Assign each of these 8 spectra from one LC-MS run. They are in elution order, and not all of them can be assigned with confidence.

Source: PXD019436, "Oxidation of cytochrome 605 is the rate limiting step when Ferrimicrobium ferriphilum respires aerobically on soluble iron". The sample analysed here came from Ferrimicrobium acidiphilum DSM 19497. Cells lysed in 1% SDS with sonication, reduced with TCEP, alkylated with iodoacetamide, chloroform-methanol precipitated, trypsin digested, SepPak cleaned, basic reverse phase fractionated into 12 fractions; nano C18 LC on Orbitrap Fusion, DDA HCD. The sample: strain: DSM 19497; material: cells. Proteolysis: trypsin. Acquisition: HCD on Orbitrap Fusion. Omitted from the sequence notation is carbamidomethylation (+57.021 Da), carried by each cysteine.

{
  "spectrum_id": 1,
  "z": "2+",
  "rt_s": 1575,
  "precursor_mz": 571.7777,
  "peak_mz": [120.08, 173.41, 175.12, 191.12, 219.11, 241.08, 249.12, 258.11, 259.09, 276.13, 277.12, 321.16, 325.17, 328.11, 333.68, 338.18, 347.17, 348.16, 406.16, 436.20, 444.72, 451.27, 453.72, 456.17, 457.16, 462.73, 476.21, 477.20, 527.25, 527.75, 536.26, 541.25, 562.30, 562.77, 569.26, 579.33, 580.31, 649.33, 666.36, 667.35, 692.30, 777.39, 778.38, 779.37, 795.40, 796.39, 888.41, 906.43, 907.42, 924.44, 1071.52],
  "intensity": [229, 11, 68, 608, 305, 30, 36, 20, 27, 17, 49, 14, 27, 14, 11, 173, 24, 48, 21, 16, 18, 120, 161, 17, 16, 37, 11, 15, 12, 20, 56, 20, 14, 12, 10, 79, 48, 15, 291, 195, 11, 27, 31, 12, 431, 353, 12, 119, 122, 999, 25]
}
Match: AFQ[Deamidated]ESQIYR - 0.98
Elemental formula: C51H75N13O17 | Bond coverage: 8 of 8 | Species: Ferrimicrobium acidiphilum | Order taken from the database: none
Assignments: 175.12 (y1 +R), 338.18 (y2 +Y), 451.27 (y3 +I), 579.33 (y4 +Q), 666.36 (y5 +S), 333.68 (y5^2+), 795.40 (y6 +E), 924.44 (y7 +Q[Deamidated]), 462.73 (y7^2+), 1071.52 (y8 +F), 536.26 (y8^2+), 219.11 (b2 +AF), 348.16 (b3 +Q[Deamidated]), 477.20 (b4 +E), 321.16 (y2-17), 562.30 (y4-17), 649.33 (y5-17), 325.17 (y5-17^2+), 777.39 (y6-18), 778.38 (y6-17), 906.43 (y7-18), 907.42 (y7-17), 453.72 (y7-18^2+), 527.25 (y8-18^2+), 527.75 (y8-17^2+), 191.12 (a2), 562.77 (precursor-18^2+), 241.08 (internal Q[Deamidated]E-18), 249.12 (internal FQ[Deamidated]-28), 259.09 (internal Q[Deamidated]E), 277.12 (internal FQ[Deamidated]), 406.16 (internal FQ[Deamidated]E), 120.08 (immonium F)

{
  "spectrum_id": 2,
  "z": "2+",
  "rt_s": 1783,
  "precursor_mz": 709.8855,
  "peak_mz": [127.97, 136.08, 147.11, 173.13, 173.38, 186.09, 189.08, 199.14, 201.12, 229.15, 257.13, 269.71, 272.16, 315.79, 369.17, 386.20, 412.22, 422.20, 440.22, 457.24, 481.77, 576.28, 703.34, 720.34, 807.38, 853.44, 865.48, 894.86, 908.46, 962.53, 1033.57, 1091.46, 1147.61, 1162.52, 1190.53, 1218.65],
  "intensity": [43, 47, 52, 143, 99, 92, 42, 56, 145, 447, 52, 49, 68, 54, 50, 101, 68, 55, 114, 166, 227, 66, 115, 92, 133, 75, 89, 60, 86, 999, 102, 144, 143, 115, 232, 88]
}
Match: SLANAPGNYSAIIK - 0.90
Elemental formula: C63H103N17O20 | Bond coverage: 6 of 13 | Species: Ferrimicrobium acidiphilum | Cleavage: one end was not made by the enzyme | Order taken from the database: S1-L2, G7-I13
Assignments: 147.11 (y1 +K), 865.48 (y8), 962.53 (y9 +P), 481.77 (y9^2+), 1033.57 (y10 +A), 1147.61 (y11 +N), 1218.65 (y12 +A), 201.12 (b2 +SL), 272.16 (b3 +A), 386.20 (b4 +N), 457.24 (b5 +A), 369.17 (b4-17), 440.22 (b5-17), 173.13 (a2), 186.09 (internal AN), 136.08 (immonium Y)

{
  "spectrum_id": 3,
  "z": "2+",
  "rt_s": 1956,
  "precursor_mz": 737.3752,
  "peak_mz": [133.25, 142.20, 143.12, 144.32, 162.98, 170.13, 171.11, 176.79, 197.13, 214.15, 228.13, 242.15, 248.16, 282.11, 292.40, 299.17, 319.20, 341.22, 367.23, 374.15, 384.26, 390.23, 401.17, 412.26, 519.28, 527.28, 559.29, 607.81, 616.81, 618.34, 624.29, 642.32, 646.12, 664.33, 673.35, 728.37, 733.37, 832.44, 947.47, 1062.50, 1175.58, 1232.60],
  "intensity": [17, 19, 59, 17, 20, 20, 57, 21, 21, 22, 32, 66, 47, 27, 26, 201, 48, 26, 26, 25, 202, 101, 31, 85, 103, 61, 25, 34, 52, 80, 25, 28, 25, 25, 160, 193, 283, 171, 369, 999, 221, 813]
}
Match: AGIGLDN[Deamidated]VDVEAATK - 0.99
Elemental formula: C62H104N16O25 | Bond coverage: 12 of 14 | Species: Ferrimicrobium acidiphilum | Order taken from the database: A1-G2, T14-K15
Assignments: 248.16 (y2 +TK), 319.20 (y3 +A), 390.23 (y4 +A), 519.28 (y5 +E), 618.34 (y6 +V), 733.37 (y7 +D), 832.44 (y8 +V), 947.47 (y9 +N[Deamidated]), 1062.50 (y10 +D), 1175.58 (y11 +L), 1232.60 (y12 +G), 616.81 (y12^2+), 673.35 (y13^2+ +I), 242.15 (b3 +AGI), 299.17 (b4 +G), 412.26 (b5 +L), 527.28 (b6 +D), 664.33 (y13-18^2+), 624.29 (b7-18), 214.15 (a3), 384.26 (a5), 728.37 (precursor-18^2+), 143.12 (internal GI-28), 171.11 (internal GI), 228.13 (internal GIG), 341.22 (internal GIGL), 401.17 (internal GLDN[Deamidated])

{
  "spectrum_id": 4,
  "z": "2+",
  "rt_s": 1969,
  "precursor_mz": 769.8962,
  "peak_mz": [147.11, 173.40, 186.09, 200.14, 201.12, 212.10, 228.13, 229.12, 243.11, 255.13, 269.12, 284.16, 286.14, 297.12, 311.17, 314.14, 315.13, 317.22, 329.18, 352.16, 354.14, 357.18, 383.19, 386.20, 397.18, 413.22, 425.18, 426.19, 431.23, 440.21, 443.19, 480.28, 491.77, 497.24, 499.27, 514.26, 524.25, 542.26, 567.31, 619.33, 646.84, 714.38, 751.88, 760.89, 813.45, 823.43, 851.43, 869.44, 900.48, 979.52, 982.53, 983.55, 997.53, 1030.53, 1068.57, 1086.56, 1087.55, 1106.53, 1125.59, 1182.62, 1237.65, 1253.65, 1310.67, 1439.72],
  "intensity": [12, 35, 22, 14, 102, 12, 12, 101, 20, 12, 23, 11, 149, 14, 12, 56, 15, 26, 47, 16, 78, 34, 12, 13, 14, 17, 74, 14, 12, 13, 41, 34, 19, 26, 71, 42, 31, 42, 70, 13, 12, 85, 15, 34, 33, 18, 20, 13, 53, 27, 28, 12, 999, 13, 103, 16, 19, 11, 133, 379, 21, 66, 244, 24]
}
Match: VEGAGGAPSVFSYGLK - 0.99
Elemental formula: C70H107N17O22 | Bond coverage: 14 of 15 | Species: Ferrimicrobium acidiphilum | Cleavage: one end was not made by the enzyme | Order taken from the database: G14-L15
Assignments: 147.11 (y1 +K), 317.22 (y3 +GL), 480.28 (y4 +Y), 567.31 (y5 +S), 714.38 (y6 +F), 813.45 (y7 +V), 900.48 (y8 +S), 997.53 (y9 +P), 499.27 (y9^2+), 1068.57 (y10 +A), 1125.59 (y11 +G), 1182.62 (y12 +G), 1253.65 (y13 +A), 1310.67 (y14 +G), 1439.72 (y15 +E), 229.12 (b2 +VE), 286.14 (b3 +G), 357.18 (b4 +A), 542.26 (b7 +GGA), 979.52 (y9-18), 646.84 (y14-18^2+), 524.25 (b7-18), 201.12 (a2), 329.18 (a4), 514.26 (a7), 760.89 (precursor-18^2+), 186.09 (internal GAG), 243.11 (internal GAGG), 284.16 (internal PSV), 431.23 (internal PSVF), 497.24 (internal VFSY)

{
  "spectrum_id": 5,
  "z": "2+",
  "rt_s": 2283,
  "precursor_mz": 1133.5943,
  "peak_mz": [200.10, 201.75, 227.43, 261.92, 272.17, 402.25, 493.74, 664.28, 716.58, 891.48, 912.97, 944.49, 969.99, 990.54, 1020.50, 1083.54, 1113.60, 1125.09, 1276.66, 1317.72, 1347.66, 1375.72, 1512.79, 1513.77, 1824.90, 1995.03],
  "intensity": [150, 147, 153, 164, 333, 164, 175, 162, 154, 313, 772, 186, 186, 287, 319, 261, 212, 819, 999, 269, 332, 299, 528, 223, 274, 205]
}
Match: ILTNPSQHVYGLINSVQ[Deamidated]EPR - 0.55; alternatively ILTNPSQHVYGLIN[Deamidated]SVQEPR - 0.25
The site of the modification is ambiguous.
Assignments for the leading candidate: 272.17 (y2 +PR), 1113.60 (y10), 1276.66 (y11 +Y), 1375.72 (y12 +V), 1512.79 (y13 +H), 1824.90 (y16 +PSQ), 912.97 (y16^2+), 969.99 (y17^2+ +N), 1020.50 (y18^2+ +T), 891.48 (b8), 990.54 (b9 +V), 1995.03 (b18), 1125.09 (precursor-17^2+)

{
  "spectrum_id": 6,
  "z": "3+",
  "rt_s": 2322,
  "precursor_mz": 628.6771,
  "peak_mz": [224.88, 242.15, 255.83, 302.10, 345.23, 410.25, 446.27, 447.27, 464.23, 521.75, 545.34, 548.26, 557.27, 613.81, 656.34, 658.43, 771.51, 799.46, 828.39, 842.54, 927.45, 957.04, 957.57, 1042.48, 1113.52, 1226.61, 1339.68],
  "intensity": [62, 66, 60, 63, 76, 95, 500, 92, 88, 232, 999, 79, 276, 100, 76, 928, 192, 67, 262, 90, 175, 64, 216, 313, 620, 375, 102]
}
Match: Q[Deamidated]RLQEDGVDALLVTLGR - 0.80; alternatively QRLQ[Deamidated]EDGVDALLVTLGR - 0.20
The site of the modification is ambiguous.
Species: Ferrimicrobium acidiphilum
Assignments for the leading candidate: 345.23 (y3 +LGR), 446.27 (y4 +T), 545.34 (y5 +V), 658.43 (y6 +L), 771.51 (y7 +L), 842.54 (y8 +A), 957.57 (y9 +D), 656.34 (b5), 828.39 (b7 +DG), 927.45 (b8 +V), 464.23 (b8^2+), 1042.48 (b9 +D), 521.75 (b9^2+), 1113.52 (b10 +A), 557.27 (b10^2+), 1226.61 (b11 +L), 613.81 (b11^2+), 1339.68 (b12 +L), 548.26 (b10-18^2+), 242.15 (internal LQ), 302.10 (internal EDG)

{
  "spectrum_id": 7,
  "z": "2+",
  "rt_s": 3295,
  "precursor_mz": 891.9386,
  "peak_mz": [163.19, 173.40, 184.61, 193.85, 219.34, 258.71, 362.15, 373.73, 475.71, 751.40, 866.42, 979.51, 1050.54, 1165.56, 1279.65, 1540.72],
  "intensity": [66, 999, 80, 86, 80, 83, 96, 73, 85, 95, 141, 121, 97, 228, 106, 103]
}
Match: IEDFLDALN[Deamidated]NWYIR - 0.80; alternatively IEDFLDALNN[Deamidated]WYIR - 0.05
The site of the modification is ambiguous.
Species: Ferrimicrobium acidiphilum
Assignments for the leading candidate: 751.40 (y5), 866.42 (y6 +N[Deamidated]), 979.51 (y7 +L), 1050.54 (y8 +A), 1165.56 (y9 +D), 1540.72 (y12 +DFL)

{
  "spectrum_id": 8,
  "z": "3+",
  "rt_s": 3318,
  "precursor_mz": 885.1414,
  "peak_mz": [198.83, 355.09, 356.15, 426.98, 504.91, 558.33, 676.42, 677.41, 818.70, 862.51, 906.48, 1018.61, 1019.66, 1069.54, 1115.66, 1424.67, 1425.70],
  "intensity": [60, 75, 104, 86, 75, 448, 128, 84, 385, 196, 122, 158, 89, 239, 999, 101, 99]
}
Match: EGIFLAFQYPEEIPGVSVIQFLR with an M+1 precursor - 0.90
Elemental formula: C127H190N28O34 | Bond coverage: 7 of 22 | Species: Ferrimicrobium acidiphilum | Order taken from the database: E1-Q8, P10-E12, G15-V16, S17-V18, I19-R23
Assignments: 676.42 (y5), 862.51 (y7 +SV), 1018.61 (y9 +GV), 1115.66 (y10 +P), 558.33 (y10^2+), 906.48 (b8), 1069.54 (b9 +Y), 1424.67 (b12 +PEE), 356.15 (internal PEE)